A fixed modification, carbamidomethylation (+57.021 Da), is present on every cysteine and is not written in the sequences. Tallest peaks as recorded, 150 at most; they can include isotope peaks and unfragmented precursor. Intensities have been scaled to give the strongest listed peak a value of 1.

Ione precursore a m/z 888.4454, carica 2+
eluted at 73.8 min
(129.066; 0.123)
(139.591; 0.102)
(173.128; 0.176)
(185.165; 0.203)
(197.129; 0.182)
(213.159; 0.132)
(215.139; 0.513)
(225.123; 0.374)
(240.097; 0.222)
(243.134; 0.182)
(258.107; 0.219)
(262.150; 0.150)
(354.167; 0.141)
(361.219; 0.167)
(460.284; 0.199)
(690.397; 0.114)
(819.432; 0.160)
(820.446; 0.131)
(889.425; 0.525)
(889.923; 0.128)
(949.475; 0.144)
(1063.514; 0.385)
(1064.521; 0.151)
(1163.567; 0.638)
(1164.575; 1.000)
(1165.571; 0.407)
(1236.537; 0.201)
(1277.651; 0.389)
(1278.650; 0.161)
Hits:
1. EIEQLTNEEMVVVSR | 99%
Modifications: none
Monoisotopic mass: 1774.8771 Da
Error: -0.5 ppm
Cleavages seen: 7 of 14
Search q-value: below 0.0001
Species: Streptococcus mutans
Observed mass: 1774.876 Da
Residues the ladder does not order: E1-I2, E3-L5, T6-E8, M10-V11, S14-R15
Matched peaks: y10 1163.57, a2 215.14, b2-H2O 225.12, int. EQ-H2O 240.10, int. EQ 258.11, y4 460.28, b2 243.13, y3 361.22, y7 819.43, y2 262.15, b3-H2O 354.17, y6 690.40

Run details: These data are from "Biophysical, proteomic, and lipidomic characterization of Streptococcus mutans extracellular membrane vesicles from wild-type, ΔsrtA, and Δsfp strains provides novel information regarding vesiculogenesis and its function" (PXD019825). Sampled organism(s): Streptococcus mutans serotype C. Experimental condition: material: cytoplasmic membrane; medium: Terleckyj defined medium; genotype: srtA deletion. Enzymatic digestion was performed using trypsin. Measured on Q Exactive HF.